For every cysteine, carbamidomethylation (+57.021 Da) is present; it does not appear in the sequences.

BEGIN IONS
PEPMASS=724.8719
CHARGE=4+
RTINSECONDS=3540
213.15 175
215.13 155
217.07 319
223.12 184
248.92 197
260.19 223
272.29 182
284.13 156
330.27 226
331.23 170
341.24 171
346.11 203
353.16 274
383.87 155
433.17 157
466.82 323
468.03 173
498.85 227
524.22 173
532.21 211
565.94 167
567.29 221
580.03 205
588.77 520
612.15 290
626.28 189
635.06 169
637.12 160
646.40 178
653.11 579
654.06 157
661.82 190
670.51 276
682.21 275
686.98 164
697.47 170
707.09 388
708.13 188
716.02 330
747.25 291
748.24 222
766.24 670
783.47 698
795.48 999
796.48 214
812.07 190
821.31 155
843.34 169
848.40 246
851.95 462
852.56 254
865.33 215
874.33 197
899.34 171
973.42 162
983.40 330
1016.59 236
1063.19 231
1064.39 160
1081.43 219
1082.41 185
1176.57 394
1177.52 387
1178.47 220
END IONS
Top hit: EHEEQIVSEILSYYPFHIDHVALK 99%
Chemical formula: C134H198N32O40
Monoisotopic mass: 2895.4443 Da
Mass error: +4.9 ppm
Share of listed intensity explained: 41%
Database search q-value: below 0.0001
Species: Bacillus subtilis
Residues whose order the peaks leave open: E1-Q5, L11-Y13, P15-F16, H17-I18, H20-A22, L23-K24
Peaks accounted for:
b2-18 248.92
y2 260.19
y5^2 284.13
b6^2 383.87
b7^2 433.17
y8^2 466.82
y5 567.29
b5 653.11
b5 iso1 654.06
y11^2 670.51
y6 682.21
b6 766.24
y7 or y13^2 795.48
b7-17 848.40
y14^2 851.95
b7 865.33
y16^2 973.42
b16^2 983.40
y17^2 1016.59
b9 1081.43
b9 iso1 1082.41
y10 1176.57

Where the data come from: Taxonomy: Bacillus subtilis subsp. subtilis NCIB 3610 = ATCC 6051 = DSM 10. Time-resolved study of metabolic remodeling during pellicle biofilm development in Bacillus subtilis, combining metabolomics, transcriptomics and proteomics. Biofilm cells were sampled at time points from 8 to 32 hours of growth; these runs are proteomic analyses of late biofilm time points. Proteolytic enzyme: trypsin. Fragmentation used: HCD. Fragment masses are of low resolution, good to about 0.5 m/z.